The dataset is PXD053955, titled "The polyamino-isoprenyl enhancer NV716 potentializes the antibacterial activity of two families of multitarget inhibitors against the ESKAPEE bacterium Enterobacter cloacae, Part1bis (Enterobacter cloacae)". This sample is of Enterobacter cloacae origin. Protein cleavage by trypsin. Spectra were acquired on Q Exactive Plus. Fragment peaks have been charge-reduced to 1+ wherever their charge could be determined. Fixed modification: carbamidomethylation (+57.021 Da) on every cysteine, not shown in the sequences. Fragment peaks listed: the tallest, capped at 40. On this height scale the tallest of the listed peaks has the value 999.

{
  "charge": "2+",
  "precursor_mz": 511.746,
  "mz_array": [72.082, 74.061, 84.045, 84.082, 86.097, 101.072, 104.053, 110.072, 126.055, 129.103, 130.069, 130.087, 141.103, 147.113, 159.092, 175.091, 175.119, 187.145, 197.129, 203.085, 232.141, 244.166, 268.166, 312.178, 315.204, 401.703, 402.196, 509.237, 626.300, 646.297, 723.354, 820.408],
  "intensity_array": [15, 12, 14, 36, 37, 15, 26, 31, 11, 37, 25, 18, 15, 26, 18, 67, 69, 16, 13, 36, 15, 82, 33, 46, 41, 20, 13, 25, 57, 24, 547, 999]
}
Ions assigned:
y1	175.119
y2	312.178
y5	626.300
y6	723.354
y7	820.408
b2	203.085
y7-H2O 2+	401.703
y7-NH3 2+	402.196
a2	175.091
int PPGQE	509.237
int PPGQEH	646.297
E-H2O immonium	84.045
Q immonium	101.072
M immonium	104.053
H immonium	110.072
Peptide: MAPPGQEHR (confident, 99%)
Formula: C42H67N15O13S; Monoisotopic mass: 1021.4763 Da; Bond coverage: 5 of 8; Precursor neutral mass: 1021.477 Da; Order not fixed by the main ion series: M1-A2, G5-E7